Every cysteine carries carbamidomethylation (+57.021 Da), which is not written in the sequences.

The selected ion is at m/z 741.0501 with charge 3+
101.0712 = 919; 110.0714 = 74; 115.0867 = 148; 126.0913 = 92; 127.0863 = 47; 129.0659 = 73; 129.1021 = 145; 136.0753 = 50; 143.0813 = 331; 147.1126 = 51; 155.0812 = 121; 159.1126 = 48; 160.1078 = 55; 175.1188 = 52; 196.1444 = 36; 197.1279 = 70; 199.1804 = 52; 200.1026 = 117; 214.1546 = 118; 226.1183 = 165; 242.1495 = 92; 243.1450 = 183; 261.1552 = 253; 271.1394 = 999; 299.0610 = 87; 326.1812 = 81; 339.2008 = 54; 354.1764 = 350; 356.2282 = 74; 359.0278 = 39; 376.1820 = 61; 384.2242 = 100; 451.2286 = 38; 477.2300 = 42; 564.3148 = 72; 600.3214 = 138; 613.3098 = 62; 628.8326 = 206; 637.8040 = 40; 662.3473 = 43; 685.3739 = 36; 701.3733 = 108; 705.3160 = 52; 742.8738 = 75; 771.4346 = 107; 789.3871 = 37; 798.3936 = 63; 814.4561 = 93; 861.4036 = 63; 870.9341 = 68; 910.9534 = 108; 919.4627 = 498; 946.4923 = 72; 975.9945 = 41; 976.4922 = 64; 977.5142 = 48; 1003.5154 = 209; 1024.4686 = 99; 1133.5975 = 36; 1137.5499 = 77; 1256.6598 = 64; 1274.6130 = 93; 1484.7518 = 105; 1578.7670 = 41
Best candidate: AAQLPGAQPIHLYK[+27.9949]NNTDNK [0.90]
Chemical formula: C97H153N29O31
Theoretical neutral mass: 2220.1287 Da
Error: -0.1 ppm
Species: Streptomyces coelicolor
Measured neutral mass: 2220.128 Da
Stretches of unproven order: G6-Q8, P9-I10
Fragment annotation:
101.0712 = 919 Imm-Q; 110.0714 = 74 Imm-H; 115.0867 = 148 a2; 126.0913 = 92 ?; 127.0863 = 47 internal PG-CO; 129.0659 = 73 internal GA; 129.1021 = 145 y1-H2O; 136.0753 = 50 Imm-Y; 143.0813 = 331 b2; 147.1126 = 51 y1; 155.0812 = 121 internal PG; 159.1126 = 48 ?; 160.1078 = 55 ?; 175.1188 = 52 ?; 196.1444 = 36 ?; 197.1279 = 70 ?; 199.1804 = 52 ?; 200.1026 = 117 internal AQ; 214.1546 = 118 internal QL-CO; 226.1183 = 165 internal QP; 242.1495 = 92 internal QL; 243.1450 = 183 a3; 261.1552 = 253 y2; 271.1394 = 999 b3; 299.0610 = 87 ?; 326.1812 = 81 ?; 339.2008 = 54 internal QLP; 354.1764 = 350 internal PGAQ; 356.2282 = 74 a4; 359.0278 = 39 ?; 376.1820 = 61 y3; 384.2242 = 100 b4; 451.2286 = 38 internal PGAQP; 477.2300 = 42 y4; 564.3148 = 72 internal PGAQPI; 600.3214 = 138 ?; 613.3098 = 62 ?; 628.8326 = 206 ?; 637.8040 = 40 y10²⁺; 662.3473 = 43 ?; 685.3739 = 36 ?; 701.3733 = 108 ?; 705.3160 = 52 y6; 742.8738 = 75 y12²⁺; 771.4346 = 107 ?; 789.3871 = 37 ?; 798.3936 = 63 y13-NH3²⁺; 814.4561 = 93 ?; 861.4036 = 63 y7; 870.9341 = 68 y15²⁺; 910.9534 = 108 y16-NH3²⁺; 919.4627 = 498 y16²⁺; 946.4923 = 72 ?; 975.9945 = 41 y17²⁺; 976.4922 = 64 y17²⁺ M+1; 977.5142 = 48 ?; 1003.5154 = 209 ?; 1024.4686 = 99 y8; 1133.5975 = 36 ?; 1137.5499 = 77 y9; 1256.6598 = 64 ?; 1274.6130 = 93 y10; 1484.7518 = 105 y12; 1578.7670 = 41 ?

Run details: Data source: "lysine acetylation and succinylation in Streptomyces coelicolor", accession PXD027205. The specimen is from Streptomyces coelicolor. The sample: strain: M145; material: mycelium cells; medium: TSB with 50 mM glucose; time: log phase, 2 days. Enzyme used for proteolysis: trypsin. The spectra come from Q Exactive HF-X, and fragmentation was by HCD.